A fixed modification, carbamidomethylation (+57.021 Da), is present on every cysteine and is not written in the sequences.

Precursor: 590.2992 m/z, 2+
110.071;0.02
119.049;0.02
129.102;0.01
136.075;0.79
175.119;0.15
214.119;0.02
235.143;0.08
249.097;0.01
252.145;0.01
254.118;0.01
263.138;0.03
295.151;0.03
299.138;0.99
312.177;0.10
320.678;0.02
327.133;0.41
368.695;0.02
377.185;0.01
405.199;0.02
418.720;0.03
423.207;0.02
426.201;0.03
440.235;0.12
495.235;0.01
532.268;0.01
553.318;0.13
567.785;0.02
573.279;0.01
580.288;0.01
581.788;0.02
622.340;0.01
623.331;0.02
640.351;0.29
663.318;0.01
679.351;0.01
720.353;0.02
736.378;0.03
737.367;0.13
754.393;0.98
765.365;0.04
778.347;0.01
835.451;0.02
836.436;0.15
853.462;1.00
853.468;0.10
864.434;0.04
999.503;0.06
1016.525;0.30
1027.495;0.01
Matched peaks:
853.46,y7
299.14,a2
754.39,y6
136.08,imm. Y
327.13,b2
1016.53,y8
640.35,y5
175.12,y1
836.44,y7-NH3
553.32,y4
737.37,y6-NH3
440.24,y3
312.18,y2
235.14,internal YV-CO
999.50,y8-NH3
418.72,y7-NH3++
295.15,y2-NH3
263.14,internal YV
736.38,y6-H2O
426.20,b3
214.12,internal VN
581.79,parent-NH3++
835.45,y7-H2O
368.70,y6-H2O++
423.21,y3-NH3
320.68,y5++
110.07,imm. H
622.34,y5-H2O
Candidate peptides: {"YYVNSLQHR": "almost certain, 99%"}
Chemical formula: C53H78N16O15 | Calculated monoisotopic mass: 1178.5833 Da | Mass error: +0.5 ppm | Explained intensity: 93% | Bond coverage: 8 of 8 | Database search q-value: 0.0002 | Observed mass: 1178.584 Da

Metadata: Protease used: trypsin. Recorded on Orbitrap Fusion Lumos.